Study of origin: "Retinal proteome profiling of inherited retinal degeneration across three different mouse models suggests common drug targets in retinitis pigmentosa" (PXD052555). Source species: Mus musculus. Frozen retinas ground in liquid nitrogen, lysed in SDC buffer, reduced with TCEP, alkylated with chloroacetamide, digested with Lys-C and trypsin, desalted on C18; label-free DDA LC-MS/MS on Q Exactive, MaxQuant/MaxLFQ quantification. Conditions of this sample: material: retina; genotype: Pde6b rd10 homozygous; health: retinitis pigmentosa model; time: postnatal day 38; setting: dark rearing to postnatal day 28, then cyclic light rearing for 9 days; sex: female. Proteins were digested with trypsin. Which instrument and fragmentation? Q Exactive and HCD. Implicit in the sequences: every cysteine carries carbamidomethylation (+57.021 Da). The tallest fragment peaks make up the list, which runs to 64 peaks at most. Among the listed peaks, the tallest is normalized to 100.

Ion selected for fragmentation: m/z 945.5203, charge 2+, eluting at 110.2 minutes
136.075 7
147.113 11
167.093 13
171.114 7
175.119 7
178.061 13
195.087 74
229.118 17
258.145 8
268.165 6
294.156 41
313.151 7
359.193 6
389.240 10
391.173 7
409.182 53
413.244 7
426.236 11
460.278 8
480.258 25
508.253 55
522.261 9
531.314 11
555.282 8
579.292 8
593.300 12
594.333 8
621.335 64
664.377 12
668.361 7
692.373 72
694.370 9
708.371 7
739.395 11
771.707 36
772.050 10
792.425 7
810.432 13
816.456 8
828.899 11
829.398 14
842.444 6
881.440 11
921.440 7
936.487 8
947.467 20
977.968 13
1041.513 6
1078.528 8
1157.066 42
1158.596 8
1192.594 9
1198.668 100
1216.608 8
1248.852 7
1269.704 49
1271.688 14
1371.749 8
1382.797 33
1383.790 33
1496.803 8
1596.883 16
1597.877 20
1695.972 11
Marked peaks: 147.11 (y1), 167.09 (a2), 195.09 (b2), 258.15 (y2-H2O), 294.16 (b3), 389.24 (y3), 391.17 (b4-H2O), 409.18 (b4), 426.24 (int PTVQ), 460.28 (y4), 480.26 (a5), 508.25 (b5), 531.31 (y5), 621.34 (b6), 664.38 (a7), 668.36 (int PTVQEL), 692.37 (b7), 1198.67 (y11), 1269.70 (y12), 1382.80 (y13), 1383.79 (y13+i), 1596.88 (y15), 1597.88 (y15+i)
First choice: GHVDVLAPTVQELAALEK
P(correct): 0.99
Mods: none
Intensity explained: 62%
Bond coverage: 10 of 17
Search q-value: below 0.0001
Protein: ATP-dependent RNA helicase DDX1 (Ddx1, Q91VR5)
Protein positions: 703-720
Organism: Mus musculus
Residues whose order the peaks leave open: G1-H2, P8-L13, L16-E17